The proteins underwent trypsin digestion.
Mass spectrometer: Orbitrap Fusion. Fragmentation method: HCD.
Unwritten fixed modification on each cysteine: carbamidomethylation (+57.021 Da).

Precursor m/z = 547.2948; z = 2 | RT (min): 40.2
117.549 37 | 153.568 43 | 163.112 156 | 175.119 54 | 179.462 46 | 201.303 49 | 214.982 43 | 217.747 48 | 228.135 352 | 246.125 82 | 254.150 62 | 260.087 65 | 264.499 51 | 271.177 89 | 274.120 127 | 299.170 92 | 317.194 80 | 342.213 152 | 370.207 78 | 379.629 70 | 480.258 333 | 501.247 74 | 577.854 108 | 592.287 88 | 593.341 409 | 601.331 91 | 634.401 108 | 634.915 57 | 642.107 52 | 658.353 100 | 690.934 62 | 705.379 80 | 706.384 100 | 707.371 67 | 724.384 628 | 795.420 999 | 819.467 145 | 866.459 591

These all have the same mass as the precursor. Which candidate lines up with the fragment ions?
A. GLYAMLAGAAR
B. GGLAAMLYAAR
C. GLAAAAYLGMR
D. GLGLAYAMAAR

Which one? B, GGLAAMLYAAR.

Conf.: confident
Ions assigned:
y7	795.420
y6	724.384
y8	866.459
y5	593.341
b3	228.135
y4	480.258
a5	342.213
b4	299.170
a4	271.177
y3	317.194
b5	370.207
b6	501.247
y1	175.119